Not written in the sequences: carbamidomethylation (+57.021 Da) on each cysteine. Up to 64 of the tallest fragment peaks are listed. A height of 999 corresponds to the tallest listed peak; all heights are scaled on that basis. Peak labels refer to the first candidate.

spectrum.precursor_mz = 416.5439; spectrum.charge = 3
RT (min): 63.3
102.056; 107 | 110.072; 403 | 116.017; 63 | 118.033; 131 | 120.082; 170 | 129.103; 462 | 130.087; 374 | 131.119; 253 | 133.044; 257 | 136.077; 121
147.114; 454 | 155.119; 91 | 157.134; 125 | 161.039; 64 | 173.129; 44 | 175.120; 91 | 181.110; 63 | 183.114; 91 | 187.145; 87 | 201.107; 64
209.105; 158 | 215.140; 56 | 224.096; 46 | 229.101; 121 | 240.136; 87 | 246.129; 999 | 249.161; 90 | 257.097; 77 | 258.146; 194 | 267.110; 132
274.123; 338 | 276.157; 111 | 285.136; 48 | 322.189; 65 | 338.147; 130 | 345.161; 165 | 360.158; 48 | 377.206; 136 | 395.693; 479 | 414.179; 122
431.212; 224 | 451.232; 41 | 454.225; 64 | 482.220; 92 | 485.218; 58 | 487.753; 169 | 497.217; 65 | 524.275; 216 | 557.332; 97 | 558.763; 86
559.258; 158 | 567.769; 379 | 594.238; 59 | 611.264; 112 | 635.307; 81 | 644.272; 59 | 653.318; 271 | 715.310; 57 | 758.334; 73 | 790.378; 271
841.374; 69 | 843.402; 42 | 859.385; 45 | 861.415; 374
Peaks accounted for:
147.114: y1 +K
276.157: y2 +E
377.206: y3 +T
524.275: y4 +F
653.318: y5 +E
790.378: y6 +H
395.693: y6^2
861.415: y7 +A
431.212: y7^2
487.753: y8^2 +L
567.769: y9^2 +C
274.123: b2 +IC
129.103: y1-H2O
130.087: y1-NH3
258.146: y2-H2O
635.307: y5-H2O
843.402: y7-H2O
558.763: y9-H2O^2
559.258: y9-NH3^2
246.129: a2
181.110: internal-AH-CO
209.105: internal-AH
267.110: internal-HE
322.189: internal-LAH
338.147: internal-AHE
345.161: internal-CLA
414.179: internal-HEF
451.232: internal-LAHE
482.220: internal-CLAH
485.218: internal-AHEF
102.056: immonium E
110.072: immonium H
120.082: immonium F
133.044: immonium C(cam)
Candidate: ICLAHEFTEK
Conf.: 0.99
Modifications: only the fixed ones; Backbone bonds with an ion: 9 of 9; From protein: Non-lysosomal glucosylceramidase (GBA2, Q9HCG7); Organism: Homo sapiens; Residues whose order the peaks leave open: none

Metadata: Organism: Homo sapiens. enzyme=trypsin. Fragmentation by HCD.